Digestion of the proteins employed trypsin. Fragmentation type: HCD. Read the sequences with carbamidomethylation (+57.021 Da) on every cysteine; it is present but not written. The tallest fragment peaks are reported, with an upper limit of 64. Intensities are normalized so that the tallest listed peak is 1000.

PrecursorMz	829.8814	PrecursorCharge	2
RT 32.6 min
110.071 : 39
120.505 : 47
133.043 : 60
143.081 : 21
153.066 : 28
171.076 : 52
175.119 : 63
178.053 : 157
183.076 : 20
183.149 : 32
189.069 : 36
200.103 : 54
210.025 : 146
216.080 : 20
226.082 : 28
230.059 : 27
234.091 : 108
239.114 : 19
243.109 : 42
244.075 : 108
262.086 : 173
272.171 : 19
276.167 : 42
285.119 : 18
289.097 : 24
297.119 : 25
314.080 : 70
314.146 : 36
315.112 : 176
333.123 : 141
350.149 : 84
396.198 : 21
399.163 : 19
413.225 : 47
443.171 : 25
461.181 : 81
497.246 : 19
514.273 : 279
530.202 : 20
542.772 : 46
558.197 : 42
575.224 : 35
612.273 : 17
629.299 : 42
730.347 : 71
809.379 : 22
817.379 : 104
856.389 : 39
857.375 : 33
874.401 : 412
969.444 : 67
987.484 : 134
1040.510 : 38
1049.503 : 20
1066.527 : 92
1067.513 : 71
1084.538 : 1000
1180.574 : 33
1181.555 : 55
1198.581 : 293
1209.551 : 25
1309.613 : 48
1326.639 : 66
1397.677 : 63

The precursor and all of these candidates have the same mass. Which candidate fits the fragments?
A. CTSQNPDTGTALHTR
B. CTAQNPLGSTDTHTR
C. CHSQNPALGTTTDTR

CTAQNPLGSTDTHTR (B).

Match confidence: 99%
What each peak is: 110.07 -> imm. H; 133.04 -> a1; 175.12 -> y1; 200.10 -> internal AQ; 234.09 -> a2; 239.11 -> internal TH; 243.11 -> internal QN; 244.08 -> b2-H2O; 262.09 -> b2; 276.17 -> y2; 314.15 -> internal AQN; 315.11 -> b3-H2O; 333.12 -> b3; 396.20 -> y3-NH3; 413.23 -> y3; 443.17 -> b4-H2O; 461.18 -> b4; 497.25 -> y4-NH3; 514.27 -> y4; 542.77 -> y10²⁺; 558.20 -> b5-NH3; 575.22 -> b5; 612.27 -> y5-NH3; 629.30 -> y5; 730.35 -> y6; 817.38 -> y7; 856.39 -> y8-H2O; 857.38 -> y8-NH3; 874.40 -> y8; 987.48 -> y9; 1066.53 -> y10-H2O; 1067.51 -> y10-NH3; 1084.54 -> y10; 1180.57 -> y11-H2O; 1181.56 -> y11-NH3; 1198.58 -> y11; 1309.61 -> y12-NH3; 1326.64 -> y12; 1397.68 -> y13